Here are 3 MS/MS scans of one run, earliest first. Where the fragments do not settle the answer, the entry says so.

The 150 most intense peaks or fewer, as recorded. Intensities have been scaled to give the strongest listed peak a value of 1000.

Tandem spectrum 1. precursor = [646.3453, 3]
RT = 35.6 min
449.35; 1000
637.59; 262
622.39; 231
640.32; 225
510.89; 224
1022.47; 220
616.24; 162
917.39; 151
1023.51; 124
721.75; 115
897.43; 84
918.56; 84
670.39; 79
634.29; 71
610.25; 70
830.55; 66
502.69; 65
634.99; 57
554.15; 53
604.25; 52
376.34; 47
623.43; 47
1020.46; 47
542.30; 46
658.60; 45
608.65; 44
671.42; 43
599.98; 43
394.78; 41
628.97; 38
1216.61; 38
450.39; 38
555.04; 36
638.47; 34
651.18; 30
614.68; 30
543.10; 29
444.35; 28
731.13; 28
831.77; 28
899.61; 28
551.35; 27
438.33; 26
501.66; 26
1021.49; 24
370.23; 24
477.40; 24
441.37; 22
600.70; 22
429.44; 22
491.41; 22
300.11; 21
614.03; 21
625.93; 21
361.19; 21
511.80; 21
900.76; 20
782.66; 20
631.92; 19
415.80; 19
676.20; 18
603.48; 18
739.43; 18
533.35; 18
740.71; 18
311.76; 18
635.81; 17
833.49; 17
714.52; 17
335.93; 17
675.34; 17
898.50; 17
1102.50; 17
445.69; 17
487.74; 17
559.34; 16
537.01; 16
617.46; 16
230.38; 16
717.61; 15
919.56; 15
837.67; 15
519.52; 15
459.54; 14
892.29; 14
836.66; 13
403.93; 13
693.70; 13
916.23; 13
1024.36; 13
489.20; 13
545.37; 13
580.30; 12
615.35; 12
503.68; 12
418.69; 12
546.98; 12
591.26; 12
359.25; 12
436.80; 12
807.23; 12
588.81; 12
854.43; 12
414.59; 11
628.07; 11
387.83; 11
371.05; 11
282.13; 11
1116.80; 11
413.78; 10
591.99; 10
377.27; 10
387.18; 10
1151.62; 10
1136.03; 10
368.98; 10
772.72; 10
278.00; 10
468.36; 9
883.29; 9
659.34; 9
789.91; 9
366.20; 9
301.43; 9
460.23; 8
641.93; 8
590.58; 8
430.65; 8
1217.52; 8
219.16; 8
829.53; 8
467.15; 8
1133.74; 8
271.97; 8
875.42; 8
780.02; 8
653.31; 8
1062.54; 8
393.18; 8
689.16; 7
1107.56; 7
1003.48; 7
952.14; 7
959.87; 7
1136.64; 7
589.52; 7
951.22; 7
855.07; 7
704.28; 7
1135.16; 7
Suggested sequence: no reliable match

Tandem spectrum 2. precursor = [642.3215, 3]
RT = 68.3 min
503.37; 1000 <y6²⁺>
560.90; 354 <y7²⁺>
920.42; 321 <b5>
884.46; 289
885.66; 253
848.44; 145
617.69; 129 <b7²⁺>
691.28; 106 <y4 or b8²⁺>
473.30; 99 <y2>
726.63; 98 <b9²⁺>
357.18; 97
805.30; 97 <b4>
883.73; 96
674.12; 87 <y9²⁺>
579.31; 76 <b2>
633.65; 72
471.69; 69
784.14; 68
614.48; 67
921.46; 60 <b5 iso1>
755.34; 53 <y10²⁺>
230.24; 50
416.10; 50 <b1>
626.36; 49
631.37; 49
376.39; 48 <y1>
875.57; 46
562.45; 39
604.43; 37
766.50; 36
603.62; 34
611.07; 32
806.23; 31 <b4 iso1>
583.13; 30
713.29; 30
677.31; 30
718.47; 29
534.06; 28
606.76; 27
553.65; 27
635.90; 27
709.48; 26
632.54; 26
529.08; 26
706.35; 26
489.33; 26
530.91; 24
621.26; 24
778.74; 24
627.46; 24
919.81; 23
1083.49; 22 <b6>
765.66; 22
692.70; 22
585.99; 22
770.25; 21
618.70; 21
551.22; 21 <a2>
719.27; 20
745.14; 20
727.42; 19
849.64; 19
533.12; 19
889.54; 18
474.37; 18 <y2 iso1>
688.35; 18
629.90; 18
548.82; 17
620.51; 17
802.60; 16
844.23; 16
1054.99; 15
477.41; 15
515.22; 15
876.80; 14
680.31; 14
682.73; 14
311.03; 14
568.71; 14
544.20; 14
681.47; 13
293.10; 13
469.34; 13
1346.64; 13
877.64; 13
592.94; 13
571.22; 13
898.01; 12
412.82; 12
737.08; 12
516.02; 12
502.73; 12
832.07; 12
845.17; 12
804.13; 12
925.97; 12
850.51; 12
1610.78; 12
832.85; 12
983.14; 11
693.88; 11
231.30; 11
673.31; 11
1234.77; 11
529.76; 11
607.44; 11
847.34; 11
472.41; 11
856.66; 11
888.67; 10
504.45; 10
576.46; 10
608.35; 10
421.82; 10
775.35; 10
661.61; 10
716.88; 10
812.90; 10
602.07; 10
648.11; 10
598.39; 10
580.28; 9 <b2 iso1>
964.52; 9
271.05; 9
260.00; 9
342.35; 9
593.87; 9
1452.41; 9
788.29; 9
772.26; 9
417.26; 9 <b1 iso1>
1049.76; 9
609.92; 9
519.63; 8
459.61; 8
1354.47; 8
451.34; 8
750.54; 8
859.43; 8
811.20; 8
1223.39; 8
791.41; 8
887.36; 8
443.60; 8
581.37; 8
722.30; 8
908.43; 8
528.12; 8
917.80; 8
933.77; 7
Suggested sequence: (tmt)-WYPEDYEFAPK(tmt) with a sodium ion in place of a proton (+21.982 Da); the site is not settled - high

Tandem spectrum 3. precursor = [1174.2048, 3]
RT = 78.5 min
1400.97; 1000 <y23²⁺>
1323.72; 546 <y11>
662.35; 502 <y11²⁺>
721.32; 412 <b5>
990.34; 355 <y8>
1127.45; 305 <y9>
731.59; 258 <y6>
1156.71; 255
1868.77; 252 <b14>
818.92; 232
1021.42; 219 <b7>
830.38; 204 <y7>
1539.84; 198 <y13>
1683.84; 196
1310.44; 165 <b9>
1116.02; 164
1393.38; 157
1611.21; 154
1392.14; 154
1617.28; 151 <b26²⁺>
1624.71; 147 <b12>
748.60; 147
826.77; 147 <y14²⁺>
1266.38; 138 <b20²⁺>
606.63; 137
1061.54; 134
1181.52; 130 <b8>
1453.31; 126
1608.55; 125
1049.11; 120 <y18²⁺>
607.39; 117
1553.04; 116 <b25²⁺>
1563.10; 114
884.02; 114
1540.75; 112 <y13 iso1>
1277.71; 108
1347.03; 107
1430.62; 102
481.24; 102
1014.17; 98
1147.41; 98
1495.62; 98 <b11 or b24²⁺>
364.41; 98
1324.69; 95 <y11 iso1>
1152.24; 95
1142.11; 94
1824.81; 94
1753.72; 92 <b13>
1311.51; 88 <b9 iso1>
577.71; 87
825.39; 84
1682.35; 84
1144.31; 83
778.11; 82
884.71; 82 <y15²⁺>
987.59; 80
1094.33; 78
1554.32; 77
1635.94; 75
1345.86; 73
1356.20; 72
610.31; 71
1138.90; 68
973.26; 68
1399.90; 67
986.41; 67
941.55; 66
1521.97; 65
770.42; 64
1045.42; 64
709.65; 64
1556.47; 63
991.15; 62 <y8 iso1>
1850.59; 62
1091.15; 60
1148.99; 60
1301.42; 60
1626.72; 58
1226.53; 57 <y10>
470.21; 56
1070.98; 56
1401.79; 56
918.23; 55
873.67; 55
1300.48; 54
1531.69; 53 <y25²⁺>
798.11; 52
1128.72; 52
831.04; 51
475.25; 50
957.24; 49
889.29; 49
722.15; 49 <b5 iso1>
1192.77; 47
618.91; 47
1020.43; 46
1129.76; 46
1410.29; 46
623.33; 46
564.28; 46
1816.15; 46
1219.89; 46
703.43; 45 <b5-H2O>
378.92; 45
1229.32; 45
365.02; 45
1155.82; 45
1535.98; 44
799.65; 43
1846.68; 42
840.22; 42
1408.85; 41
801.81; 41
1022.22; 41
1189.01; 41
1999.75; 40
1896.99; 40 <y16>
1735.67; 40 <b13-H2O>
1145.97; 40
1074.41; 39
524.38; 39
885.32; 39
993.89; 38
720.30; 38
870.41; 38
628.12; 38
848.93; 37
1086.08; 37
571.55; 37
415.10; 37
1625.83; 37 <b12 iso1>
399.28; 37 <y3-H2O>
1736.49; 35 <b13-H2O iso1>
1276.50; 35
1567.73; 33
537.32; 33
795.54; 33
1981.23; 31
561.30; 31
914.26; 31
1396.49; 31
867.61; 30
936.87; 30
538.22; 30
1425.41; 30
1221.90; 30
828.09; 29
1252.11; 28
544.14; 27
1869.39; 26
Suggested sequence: (tmt)-ASAFN(deam)NWC(cam)ENAEEDLSEPVHC(cam)VSLNEIR - high
Modified residues: a TMT 6/10/11-plex tag on the N-terminus, deamidation on N5, carbamidomethylation on C8 and carbamidomethylation on C21 | Calculated mass: 3519.5874 Da

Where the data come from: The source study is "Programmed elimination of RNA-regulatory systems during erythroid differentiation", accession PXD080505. The study covers Homo sapiens and Mus musculus. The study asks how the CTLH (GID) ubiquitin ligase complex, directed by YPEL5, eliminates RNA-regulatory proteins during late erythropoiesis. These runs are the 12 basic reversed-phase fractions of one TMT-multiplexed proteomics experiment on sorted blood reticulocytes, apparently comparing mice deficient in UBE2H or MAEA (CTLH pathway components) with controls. Recorded for this sample: material: sorted blood reticulocytes; method: TMT multiplexed, SPS-MS3 with FAIMS; fraction: BPRP fraction 06. Protease for the digest: trypsin. Peptides were fragmented with CID. Low-resolution MS/MS; allow 0.5 m/z on fragment masses.